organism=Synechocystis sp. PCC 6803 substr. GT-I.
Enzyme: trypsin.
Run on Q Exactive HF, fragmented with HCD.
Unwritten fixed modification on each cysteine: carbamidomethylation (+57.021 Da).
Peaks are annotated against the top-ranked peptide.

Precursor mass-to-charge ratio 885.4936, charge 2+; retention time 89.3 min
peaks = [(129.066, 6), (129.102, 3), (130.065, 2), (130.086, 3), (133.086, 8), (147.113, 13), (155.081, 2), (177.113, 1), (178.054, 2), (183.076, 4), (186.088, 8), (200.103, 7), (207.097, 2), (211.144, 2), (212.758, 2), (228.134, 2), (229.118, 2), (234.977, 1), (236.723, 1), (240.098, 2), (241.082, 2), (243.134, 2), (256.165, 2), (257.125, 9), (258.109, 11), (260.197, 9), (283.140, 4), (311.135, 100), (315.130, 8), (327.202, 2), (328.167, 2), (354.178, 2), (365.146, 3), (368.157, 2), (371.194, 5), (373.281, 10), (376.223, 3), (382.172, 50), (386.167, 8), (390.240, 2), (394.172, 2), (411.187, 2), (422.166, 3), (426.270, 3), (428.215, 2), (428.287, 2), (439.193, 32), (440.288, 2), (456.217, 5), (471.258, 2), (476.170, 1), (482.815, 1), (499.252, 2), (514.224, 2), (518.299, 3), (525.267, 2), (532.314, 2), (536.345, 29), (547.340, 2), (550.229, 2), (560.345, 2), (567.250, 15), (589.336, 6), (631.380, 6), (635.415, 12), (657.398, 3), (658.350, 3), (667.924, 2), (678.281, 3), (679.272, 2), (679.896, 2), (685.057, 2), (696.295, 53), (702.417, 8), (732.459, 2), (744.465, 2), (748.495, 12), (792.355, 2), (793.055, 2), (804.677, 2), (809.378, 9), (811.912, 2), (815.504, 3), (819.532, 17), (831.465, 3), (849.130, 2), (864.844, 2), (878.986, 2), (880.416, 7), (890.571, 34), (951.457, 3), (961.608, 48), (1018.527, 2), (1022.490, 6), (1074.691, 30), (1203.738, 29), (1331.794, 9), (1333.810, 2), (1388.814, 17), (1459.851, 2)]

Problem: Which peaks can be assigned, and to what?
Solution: y(1) 147.113, y(2) 260.197, y(3) 373.281, y(4) 536.345, y(5) 635.415, y(6) 748.495, y(7) 819.532, y(8) 890.571, y(9) 961.608, y(10) 1074.691, y(11) 1203.738, y(12) 1331.794, y(13) 1388.814, y(14) 1459.851, b(2) 183.076, b(3) 311.135, b(4) 382.172, b(5) 439.193, b(6) 567.250, b(7) 696.295, b(8) 809.378, b(9) 880.416, b(10) 951.457, b(11) 1022.490, y(1)-H2O 129.102, y(1)-NH3 130.086, y(12)-H2O++ 657.398, b(4)-NH3 365.146, b(5)-NH3 422.166, b(6)-NH3 550.229, b(7)-H2O 678.281, b(7)-NH3 679.272, b(8)-NH3 792.355, a(2) 155.081, a(3) 283.140, a(4) 354.178, int AG 129.066, int GQ 186.088, int AQ 200.103, int QE-H2O 240.098, int EL 243.134, int LAA 256.165, int QAG 257.125, int QE 258.109, int GQE 315.130, int LAAA 327.202, int QEL 371.194, int LVY 376.223, int AGQE 386.167, int YLL 390.240, int GQEL 428.215

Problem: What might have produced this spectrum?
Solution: [Gln->pyro-Glu]-QAQAGQELAAALVYLLK
Probability correct: 99%
Lower-ranked matches: none found

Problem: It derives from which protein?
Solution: Ssr0657 protein (ssr0657, P74434), residues 45 to 61.

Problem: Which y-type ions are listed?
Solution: y1, y2, y3, y4, y5, y6, y7, y8, y9, y10, y11, y12, y13 and y14.

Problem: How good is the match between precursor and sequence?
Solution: With a calculated m/z of 885.4934, the error comes to +0.2 ppm.